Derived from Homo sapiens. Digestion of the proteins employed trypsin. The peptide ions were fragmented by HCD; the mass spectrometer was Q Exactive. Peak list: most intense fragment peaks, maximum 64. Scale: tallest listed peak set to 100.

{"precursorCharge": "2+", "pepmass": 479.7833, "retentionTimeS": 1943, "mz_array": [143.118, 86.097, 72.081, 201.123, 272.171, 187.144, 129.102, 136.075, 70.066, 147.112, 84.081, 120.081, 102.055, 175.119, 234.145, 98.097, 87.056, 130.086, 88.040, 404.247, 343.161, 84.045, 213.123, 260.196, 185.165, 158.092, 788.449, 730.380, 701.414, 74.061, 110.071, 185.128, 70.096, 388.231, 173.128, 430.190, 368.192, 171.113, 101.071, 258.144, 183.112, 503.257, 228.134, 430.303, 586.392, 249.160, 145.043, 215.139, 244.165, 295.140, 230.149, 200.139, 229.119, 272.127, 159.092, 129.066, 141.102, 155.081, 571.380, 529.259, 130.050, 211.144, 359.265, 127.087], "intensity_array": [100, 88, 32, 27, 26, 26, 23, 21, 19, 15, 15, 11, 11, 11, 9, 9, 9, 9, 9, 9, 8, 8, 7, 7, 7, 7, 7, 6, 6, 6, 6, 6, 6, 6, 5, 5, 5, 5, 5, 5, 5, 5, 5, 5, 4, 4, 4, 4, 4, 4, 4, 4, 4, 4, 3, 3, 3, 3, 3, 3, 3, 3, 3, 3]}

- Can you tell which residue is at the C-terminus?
  That is lysine (K).

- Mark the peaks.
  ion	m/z
y1+	147.112
y2+	260.196
y5+	586.392
y6+	701.414
b2+	258.144
y1-H2O+	129.102
y1-NH3+	130.086
a2+	230.149
Imm-P	70.066
Imm-T	74.061
Imm-E-H2O	84.045
Imm-K-NH3	84.081
Imm-L/I	86.097
Imm-D	88.040
Imm-E	102.055

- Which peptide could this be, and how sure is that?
  KEDKTPIK
Match probability: 0.95